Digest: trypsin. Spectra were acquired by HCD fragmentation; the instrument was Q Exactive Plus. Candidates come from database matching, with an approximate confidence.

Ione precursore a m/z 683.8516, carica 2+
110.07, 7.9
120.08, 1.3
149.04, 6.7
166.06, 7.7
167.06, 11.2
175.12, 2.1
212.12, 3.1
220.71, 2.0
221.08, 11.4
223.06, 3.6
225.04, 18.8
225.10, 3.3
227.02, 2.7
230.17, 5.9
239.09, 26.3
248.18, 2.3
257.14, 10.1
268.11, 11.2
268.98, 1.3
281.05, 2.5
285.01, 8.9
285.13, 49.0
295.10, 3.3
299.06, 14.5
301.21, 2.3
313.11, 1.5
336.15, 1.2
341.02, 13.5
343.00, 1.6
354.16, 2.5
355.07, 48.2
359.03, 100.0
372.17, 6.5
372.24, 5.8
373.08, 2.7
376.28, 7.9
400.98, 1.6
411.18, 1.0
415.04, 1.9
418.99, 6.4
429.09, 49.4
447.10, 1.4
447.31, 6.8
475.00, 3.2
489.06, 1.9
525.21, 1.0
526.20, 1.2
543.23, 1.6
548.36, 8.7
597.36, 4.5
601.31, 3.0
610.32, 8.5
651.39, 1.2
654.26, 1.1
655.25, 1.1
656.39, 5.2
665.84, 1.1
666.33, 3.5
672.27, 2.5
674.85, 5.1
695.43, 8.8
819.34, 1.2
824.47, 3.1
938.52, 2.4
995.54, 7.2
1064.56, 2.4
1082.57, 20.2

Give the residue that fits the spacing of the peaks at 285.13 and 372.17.
Taking the difference yields 87.04, in agreement with serine (S), residue mass 87.03.

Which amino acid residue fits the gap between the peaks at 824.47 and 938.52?
Gap: 114.05 | Match: asparagine (N) | Residue mass: 114.04

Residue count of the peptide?
10 residues long.

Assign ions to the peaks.
376.28	y1 +K[TMT6plex]
447.31	y2 +A
548.36	y3 +T
695.43	y4 +F
824.47	y5 +E
938.52	y6 +N
995.54	y7 +G
1082.57	y8 +S
610.32	y9 2+ +H
285.13	b2 +FH
372.17	b3 +S
543.23	b5 +GN
672.27	b6 +E
819.34	b7 +F
1064.56	y8-H2O
601.31	y9-H2O 2+
354.16	b3-H2O
411.18	b4-H2O
526.20	b5-NH3
654.26	b6-H2O
655.25	b6-NH3
257.14	a2
674.85	precursor-H2O 2+
110.07	imm(H)
120.08	imm(F)
230.17	tag ion

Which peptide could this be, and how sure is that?
FHSGNEFTAK[TMT6plex] (prob. 0.99)